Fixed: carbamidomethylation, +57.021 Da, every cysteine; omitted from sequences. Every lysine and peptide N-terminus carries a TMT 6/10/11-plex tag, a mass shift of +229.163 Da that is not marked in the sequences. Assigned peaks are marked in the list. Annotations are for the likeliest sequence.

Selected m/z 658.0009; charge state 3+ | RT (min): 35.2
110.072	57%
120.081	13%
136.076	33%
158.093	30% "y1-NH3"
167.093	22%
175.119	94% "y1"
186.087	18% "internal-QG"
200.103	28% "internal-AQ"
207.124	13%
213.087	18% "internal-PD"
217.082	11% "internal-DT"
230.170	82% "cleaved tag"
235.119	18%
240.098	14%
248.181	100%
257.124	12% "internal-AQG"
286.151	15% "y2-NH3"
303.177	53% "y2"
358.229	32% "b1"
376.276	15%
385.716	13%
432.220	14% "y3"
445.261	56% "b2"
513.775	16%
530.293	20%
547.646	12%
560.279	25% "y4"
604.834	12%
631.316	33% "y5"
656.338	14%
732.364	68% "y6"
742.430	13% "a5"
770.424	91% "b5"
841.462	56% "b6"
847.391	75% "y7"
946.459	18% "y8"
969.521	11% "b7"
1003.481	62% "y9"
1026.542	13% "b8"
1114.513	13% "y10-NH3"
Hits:
#1 QSPDIAQGVDTAQEQR - 0.99
Formula: C78[13C]4H135N24[15N]O31
Monoisotopic mass: 1970.9860 Da
Precursor error: -2.6 ppm
Share of listed intensity explained: 72%
Bond coverage: 13 of 15
Neutral mass: 1970.981 Da
Order not shown by the fragments: P3-I5

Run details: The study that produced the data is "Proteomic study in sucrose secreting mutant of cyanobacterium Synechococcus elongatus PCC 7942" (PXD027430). The sample derives from Synechococcus elongatus PCC 7942 = FACHB-805. The sample: strain: PCC 7942. The digestion used trypsin. For these measurements the instrument was Q Exactive HF.